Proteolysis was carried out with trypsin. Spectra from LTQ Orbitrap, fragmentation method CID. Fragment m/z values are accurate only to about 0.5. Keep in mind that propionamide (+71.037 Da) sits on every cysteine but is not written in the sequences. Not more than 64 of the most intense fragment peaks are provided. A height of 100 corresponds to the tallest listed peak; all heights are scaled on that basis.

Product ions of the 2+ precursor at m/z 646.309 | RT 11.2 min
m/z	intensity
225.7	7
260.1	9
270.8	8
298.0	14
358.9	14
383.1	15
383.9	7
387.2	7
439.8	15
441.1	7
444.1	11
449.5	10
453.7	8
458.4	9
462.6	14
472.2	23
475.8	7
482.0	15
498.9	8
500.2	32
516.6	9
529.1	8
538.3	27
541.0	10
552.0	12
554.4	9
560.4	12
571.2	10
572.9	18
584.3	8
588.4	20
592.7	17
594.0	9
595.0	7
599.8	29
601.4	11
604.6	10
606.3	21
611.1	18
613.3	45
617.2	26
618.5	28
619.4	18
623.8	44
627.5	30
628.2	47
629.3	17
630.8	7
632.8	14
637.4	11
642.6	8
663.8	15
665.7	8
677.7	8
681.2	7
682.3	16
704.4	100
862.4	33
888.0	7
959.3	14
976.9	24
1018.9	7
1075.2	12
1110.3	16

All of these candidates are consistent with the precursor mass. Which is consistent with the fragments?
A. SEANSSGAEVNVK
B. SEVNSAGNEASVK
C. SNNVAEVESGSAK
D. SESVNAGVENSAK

Answer: B
Counting the matched b and y ions gives 6 for A, 8 for B, 3 for C and 4 for D.

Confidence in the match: 99%
Marked peaks: 704.4 y7, 862.4 y9 +SA, 538.3 y11^2 +VN, 588.4 b6, 387.2 y4-NH3, 500.2 b5-NH3, 571.2 b6-NH3, 627.5 b7-H2O, 628.2 b7-NH3, 637.4 precursor-H2O^2, 629.3 b7-NH3 iso1